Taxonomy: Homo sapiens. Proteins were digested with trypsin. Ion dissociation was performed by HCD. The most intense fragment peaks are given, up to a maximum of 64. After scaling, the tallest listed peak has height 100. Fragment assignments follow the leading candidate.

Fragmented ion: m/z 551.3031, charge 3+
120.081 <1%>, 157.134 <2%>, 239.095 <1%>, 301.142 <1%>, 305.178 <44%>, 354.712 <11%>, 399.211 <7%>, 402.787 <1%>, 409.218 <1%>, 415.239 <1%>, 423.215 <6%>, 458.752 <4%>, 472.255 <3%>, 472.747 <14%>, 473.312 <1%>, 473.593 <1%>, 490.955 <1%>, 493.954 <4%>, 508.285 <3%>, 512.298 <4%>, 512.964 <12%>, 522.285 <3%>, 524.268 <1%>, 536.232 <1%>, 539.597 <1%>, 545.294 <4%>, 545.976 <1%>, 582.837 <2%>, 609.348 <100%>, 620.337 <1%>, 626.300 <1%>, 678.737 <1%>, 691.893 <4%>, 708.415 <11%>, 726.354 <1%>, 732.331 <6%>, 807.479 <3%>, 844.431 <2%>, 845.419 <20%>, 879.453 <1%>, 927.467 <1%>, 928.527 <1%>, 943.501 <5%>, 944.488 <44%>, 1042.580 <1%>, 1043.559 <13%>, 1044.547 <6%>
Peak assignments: y3 at 399.211 | y4 at 512.298 | y5 at 609.348 | y5++ at 305.178 | y6 at 708.415 | y6++ at 354.712 | y7 at 807.479 | y12++ at 691.893 | y13+++ at 493.954 | y14+++ at 512.964 | b7 at 732.331 | b8 at 845.419 | b8++ at 423.215 | b9 at 944.488 | b9++ at 472.747 | b10 at 1043.559 | b10++ at 522.285 | b9-NH3 at 927.467 | prec-H2O+++ at 545.294
Leading candidate: DGPPHQ[Deamidated]VLVVPLHSR
Confidence: confident, 99%
Modifications: deamidation on Q6
Formula: C74H118N22O21
Intensity explained: 86%
Bonds covered: 9 of 14
Source protein: Pre-rRNA-processing protein TSR1 homolog (TSR1, Q2NL82)
Taxon: Homo sapiens